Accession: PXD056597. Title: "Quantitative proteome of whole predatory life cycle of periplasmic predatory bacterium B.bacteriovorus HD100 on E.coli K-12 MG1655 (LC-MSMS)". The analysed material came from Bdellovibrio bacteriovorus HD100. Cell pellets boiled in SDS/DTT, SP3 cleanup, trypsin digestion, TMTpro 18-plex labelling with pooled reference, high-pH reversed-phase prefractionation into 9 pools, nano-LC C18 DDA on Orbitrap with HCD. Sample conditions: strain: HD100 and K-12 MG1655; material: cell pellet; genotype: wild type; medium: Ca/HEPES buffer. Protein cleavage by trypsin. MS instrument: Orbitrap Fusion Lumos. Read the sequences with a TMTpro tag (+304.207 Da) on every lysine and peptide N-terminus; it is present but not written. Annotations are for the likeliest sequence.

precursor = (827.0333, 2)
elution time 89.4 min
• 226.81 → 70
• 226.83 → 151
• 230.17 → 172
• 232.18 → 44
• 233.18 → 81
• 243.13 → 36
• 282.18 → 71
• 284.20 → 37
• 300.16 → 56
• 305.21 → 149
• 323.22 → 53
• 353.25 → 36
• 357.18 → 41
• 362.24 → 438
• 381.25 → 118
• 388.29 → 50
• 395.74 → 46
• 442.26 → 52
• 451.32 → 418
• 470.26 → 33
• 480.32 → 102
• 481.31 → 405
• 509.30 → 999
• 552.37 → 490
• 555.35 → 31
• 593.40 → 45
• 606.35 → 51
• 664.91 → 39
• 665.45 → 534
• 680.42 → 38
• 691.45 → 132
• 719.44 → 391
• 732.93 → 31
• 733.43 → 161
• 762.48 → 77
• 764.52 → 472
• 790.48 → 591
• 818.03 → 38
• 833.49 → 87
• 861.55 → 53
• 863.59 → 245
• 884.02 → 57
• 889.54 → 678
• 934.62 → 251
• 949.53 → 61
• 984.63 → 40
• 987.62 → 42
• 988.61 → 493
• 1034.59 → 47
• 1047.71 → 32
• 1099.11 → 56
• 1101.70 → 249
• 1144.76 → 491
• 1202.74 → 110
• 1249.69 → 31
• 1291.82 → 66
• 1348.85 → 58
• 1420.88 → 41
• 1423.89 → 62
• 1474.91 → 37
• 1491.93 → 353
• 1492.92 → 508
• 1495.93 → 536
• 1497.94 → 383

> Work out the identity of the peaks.
509.30 is b(2), 889.54 is b(6), 790.48 is b(5), 665.45 is y(3), 988.61 is b(7), 1144.76 is y(8), 552.37 is y(2), 764.52 is y(4), 362.24 is b(1), 451.32 is y(1), 481.31 is a(2), 719.44 is b(4), 934.62 is y(6), 1101.70 is b(8), 863.59 is y(5), 305.21 is intact tag, 691.45 is a(4), 381.25 is int(PLAV), 1202.74 is b(9), 480.32 is int(PLAVV), 762.48 is a(5), 282.18 is int(PLA), 1291.82 is y(9), 861.55 is a(6), 606.35 is b(3), 593.40 is int(PLAVVL), 818.03 is p-18^2+, 284.20 is int(LAV), 1047.71 is y(7)

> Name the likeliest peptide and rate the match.
GFPLAVVLTK, 0.99

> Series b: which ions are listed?
b1, b2, b3, b4, b5, b6, b7, b8 and b9.

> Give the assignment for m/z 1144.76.
The peak at m/z 1144.76 belongs to y(8), i.e. the last 8 residues (PLAVVLTK), charge 1+.

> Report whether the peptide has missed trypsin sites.
Missed cleavages: none.

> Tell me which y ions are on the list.
y1, y2, y3, y4, y5, y6, y7, y8 and y9.